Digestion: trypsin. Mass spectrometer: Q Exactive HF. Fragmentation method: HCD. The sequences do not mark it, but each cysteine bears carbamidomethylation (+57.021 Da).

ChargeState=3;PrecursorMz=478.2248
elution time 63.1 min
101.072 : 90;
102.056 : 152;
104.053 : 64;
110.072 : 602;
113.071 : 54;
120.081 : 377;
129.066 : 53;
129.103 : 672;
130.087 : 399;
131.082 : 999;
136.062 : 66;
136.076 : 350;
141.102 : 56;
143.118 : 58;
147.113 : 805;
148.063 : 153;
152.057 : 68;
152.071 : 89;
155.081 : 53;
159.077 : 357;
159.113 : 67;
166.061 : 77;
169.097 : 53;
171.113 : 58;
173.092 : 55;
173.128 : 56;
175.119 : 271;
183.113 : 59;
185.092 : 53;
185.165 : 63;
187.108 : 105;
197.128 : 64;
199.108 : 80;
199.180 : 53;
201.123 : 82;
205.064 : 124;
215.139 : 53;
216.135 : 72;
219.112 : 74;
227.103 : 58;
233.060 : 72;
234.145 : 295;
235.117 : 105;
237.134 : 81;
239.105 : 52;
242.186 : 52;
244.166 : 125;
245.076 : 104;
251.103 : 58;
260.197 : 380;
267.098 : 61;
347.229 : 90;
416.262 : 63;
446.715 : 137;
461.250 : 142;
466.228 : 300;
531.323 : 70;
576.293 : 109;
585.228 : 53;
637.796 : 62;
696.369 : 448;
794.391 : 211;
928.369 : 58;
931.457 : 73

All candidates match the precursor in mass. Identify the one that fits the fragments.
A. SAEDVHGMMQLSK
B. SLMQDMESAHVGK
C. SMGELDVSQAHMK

Option A.

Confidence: 99%
Fragment ions: 101.072 is immonium Q; 102.056 is immonium E; 104.053 is immonium M; 110.072 is immonium H; 129.103 is y1-H2O; 130.087 is y1-NH3; 131.082 is a2; 147.113 is y1; 159.077 is b2; 173.128 is internal-LS-CO; 183.113 is internal-LS-H2O; 201.123 is internal-LS; 216.135 is y2-H2O; 234.145 is y2; 237.134 is internal-VH; 245.076 is internal-ED; 347.229 is y3; 466.228 is y8++; 637.796 is y11++; 794.391 is y7; 931.457 is y8